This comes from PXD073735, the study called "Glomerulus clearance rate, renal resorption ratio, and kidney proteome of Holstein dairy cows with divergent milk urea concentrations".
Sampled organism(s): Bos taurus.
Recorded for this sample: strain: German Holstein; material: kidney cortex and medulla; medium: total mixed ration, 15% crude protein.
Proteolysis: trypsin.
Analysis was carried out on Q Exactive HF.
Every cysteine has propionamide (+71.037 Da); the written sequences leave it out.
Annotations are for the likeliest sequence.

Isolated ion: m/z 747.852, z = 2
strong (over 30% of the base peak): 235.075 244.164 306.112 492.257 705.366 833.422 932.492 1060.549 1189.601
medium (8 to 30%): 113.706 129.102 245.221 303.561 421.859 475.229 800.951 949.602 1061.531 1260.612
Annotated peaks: 492.257: y3 | 705.366: y5 | 833.422: y6 | 932.492: y7 | 1060.549: y8 | 1189.601: y9 | 1260.612: y10 | 235.075: b2 | 306.112: b3 | 475.229: y3-NH3
Candidate: M(ox)SAEQVQNVW(diox)VR (85%) or something else (15%)
Mods: oxidation on M1 and dioxidation on W10
Intensity explained: 73%
Bond coverage: 7 of 11
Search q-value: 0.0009
Source protein: Secreted phosphoprotein 24 (SPP2, Q27967)
Location: 116-127
Organism: Bos taurus
Stretches of unproven order: M1-S2, N8-V9, W10-R12